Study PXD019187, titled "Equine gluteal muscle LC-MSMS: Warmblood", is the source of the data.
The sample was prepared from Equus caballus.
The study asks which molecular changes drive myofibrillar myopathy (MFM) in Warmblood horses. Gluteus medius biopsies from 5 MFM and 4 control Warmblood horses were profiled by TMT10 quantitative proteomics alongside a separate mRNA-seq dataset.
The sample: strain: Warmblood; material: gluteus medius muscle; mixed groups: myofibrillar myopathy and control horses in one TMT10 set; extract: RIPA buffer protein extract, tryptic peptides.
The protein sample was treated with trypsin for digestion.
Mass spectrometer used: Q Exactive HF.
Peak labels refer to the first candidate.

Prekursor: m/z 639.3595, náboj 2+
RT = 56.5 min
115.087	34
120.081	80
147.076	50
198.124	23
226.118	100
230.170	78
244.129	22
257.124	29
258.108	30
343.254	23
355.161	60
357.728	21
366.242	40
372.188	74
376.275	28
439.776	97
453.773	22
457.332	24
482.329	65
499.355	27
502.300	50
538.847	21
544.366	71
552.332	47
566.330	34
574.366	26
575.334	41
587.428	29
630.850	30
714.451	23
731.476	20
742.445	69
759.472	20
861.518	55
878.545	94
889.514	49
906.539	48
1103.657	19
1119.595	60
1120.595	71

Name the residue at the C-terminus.
Q (glutamine).

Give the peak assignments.
mz,ion
147.08,y1
372.19,y3
343.25,b1
499.36,b2
759.47,b4
906.54,b5
453.77,b5²⁺
502.30,b6²⁺
566.33,b7²⁺
257.12,y2-H2O
258.11,y2-NH3
355.16,y3-NH3
482.33,b2-NH3
742.45,b4-NH3
889.51,b5-NH3
731.48,a4
878.55,a5
630.85,precursor-NH3²⁺
198.12,int(PQ-CO)
226.12,int(PQ)
120.08,imm F
230.17,tag ion

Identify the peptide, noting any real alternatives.
(+229.16)-IRPYFPQQ - 99%

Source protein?
Fibrinogen beta chain (FGB, F6PH38), residues 488 to 495.

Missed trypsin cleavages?
No missed sites.

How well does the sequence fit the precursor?
Error in ppm: -6.8 (calculated m/z 639.3638).